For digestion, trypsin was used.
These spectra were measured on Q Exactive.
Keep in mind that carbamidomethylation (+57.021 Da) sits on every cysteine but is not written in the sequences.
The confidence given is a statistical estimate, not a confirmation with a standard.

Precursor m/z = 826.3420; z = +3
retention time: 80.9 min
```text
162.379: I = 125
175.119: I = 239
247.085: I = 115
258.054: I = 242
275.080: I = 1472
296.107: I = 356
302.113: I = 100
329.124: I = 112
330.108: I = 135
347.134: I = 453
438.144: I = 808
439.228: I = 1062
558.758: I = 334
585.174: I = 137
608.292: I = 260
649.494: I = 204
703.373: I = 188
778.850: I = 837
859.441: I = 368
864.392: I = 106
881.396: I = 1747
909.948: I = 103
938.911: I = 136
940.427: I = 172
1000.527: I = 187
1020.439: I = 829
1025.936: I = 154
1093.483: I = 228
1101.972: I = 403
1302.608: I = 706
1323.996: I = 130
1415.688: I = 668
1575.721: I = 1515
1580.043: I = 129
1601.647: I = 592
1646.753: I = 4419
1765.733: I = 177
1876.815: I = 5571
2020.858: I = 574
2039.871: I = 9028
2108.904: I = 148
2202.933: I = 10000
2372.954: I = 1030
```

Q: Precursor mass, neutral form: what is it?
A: It is 2476.004 Da, since (m/z − 1.00728) × 3 gives that value.

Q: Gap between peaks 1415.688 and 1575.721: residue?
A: Gap of 160.033 observed, consistent with residue mass 160.031 for cysteine (C) with carbamidomethylation.

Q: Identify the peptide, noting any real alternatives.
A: NCYYDDACLSVYERGGDTYR, probability 99%

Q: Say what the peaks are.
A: y1+ (175.119), a2+ (247.085), b2-NH3+ (258.054), b2+ (275.080), b3+ (438.144), y3+ (439.228), y9++ (558.758), y10++ (608.292), y15++ (881.396), y16++ (938.911), y17++ (1020.439), y18++ (1101.972), y11+ (1302.608), y12+ (1415.688), y13+ (1575.721), y14+ (1646.753), y16+ (1876.815), y17+ (2039.871), y18+ (2202.933)

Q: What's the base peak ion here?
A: m/z 2202.933 is due to y18+, that is, the last 18 residues (YYDDACLSVYERGGDTYR), charge 1+.

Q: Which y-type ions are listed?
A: y1, y3, y9, y10, y11, y12, y13, y14, y15, y16, y17 and y18.

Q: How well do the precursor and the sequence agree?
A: Calc. m/z 826.3426, error -0.7 ppm.